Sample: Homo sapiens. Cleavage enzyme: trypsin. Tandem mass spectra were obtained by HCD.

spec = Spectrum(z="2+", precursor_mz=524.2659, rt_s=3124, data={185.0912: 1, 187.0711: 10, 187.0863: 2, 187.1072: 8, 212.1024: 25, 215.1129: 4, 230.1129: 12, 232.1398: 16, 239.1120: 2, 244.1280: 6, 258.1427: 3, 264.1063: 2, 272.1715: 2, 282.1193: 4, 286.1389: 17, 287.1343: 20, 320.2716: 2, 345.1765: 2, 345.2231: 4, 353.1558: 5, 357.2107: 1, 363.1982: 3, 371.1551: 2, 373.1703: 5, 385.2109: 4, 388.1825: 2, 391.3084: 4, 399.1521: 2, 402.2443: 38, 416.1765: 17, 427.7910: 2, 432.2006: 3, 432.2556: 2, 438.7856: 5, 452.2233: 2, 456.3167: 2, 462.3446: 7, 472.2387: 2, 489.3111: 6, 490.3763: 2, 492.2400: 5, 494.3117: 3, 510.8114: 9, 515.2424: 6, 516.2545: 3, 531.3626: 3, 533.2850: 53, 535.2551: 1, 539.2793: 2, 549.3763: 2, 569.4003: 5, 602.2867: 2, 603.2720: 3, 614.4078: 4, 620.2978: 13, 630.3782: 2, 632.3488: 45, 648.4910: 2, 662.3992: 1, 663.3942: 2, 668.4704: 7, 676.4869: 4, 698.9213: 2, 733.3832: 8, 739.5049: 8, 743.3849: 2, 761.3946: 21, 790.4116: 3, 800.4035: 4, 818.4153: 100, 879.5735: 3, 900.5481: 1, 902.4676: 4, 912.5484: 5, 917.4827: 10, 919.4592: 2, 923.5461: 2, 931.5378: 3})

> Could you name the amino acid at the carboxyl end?
Arginine [R].

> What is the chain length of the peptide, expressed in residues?
Number of residues: 10.

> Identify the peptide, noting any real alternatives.
[+43.0058]-SVGEVMGIGR
Probability: 99%

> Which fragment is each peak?
m/z 187.0711: internal GE
m/z 212.1024: b2-18
m/z 215.1129: y2-17
m/z 230.1129: b2
m/z 232.1398: y2
m/z 286.1389: internal VGE
m/z 287.1343: b3
m/z 345.2231: y3
m/z 388.1825: a4
m/z 402.2443: y4
m/z 416.1765: b4
m/z 515.2424: b5
m/z 516.2545: y5-17
m/z 533.2850: y5
m/z 632.3488: y6
m/z 743.3849: y7-18
m/z 761.3946: y7
m/z 800.4035: y8-18
m/z 818.4153: y8
m/z 917.4827: y9

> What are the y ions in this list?
y2, y3, y4, y5, y6, y7, y8 and y9.

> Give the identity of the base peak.
The peak at m/z 818.4153 is assigned to y8, which represents the last 8 residues (GEVMGIGR), charge 1+.